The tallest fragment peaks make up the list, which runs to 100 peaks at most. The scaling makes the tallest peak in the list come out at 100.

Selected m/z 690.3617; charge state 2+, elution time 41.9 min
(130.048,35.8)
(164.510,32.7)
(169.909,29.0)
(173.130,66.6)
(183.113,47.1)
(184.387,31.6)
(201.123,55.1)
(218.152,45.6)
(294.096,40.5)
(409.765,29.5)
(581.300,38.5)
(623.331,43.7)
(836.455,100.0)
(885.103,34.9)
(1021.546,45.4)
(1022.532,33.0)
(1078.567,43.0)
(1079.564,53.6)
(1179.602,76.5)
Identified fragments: 173.130 = a2; 183.113 = b2-H2O; 201.123 = b2; 218.152 = y2; 581.300 = y12-H2O^2; 836.455 = y8; 1021.546 = y10; 1078.567 = y11; 1079.564 = y11 13C; 1179.602 = y12
Best hit: VTTGGQGAEFTLAK
How sure: good, 90%
Other contenders: nothing close
Modifications: none | Theoretical neutral mass: 1378.7092 Da | Intensity explained: 65% | Cleavages seen: 5 of 13 | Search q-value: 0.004 | Protein match: Crh-like protein (AO090005001090, Q2UQV1) | Protein positions: 64-77 | Neutral mass: 1378.709 Da

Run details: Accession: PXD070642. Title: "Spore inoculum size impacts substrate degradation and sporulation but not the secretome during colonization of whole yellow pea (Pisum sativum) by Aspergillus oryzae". Species listed for the study: Lathyrus oleraceus and Aspergillus oryzae RIB40. The sample: material: aqueous extract of colonized pea; time: 7 days; medium: whole yellow pea (solid-state fermentation). The sample was digested using trypsin. Acquisition instrument: Orbitrap Exploris 480.